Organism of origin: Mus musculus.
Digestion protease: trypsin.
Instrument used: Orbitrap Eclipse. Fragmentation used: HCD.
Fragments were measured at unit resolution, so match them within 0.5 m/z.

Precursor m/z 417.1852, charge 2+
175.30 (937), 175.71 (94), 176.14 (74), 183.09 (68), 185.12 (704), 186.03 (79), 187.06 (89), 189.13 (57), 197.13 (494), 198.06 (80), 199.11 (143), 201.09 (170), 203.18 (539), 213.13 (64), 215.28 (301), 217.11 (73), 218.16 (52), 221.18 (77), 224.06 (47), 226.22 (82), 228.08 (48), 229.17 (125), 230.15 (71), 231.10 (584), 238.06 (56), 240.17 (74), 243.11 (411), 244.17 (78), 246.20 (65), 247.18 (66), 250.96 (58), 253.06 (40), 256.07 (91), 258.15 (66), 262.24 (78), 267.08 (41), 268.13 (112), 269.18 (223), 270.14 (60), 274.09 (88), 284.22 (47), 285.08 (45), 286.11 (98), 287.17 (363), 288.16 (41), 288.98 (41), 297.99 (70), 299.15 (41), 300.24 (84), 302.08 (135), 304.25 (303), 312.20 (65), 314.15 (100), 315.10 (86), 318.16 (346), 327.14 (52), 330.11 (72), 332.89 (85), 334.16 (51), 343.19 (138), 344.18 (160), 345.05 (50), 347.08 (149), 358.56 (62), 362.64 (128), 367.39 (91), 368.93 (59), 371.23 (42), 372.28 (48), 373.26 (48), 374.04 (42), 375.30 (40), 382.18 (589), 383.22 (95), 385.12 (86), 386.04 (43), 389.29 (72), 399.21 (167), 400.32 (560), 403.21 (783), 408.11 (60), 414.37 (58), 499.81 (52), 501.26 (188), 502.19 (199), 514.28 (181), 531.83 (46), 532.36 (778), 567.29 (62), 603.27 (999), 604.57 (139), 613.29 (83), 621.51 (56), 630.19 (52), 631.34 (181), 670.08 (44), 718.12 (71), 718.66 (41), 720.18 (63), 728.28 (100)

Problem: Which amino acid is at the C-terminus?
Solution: R (arginine).

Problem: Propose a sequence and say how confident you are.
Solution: DDAEVER
Estimated probability: 0.99

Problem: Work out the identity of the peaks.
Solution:
* 175.30 = y1
* 203.18 = a2
* 213.13 = b2-18
* 231.10 = b2
* 274.09 = a3
* 284.22 = b3-18
* 286.11 = y2-18
* 302.08 = b3
* 304.25 = y2
* 403.21 = y3
* 514.28 = y4-18
* 532.36 = y4
* 603.27 = y5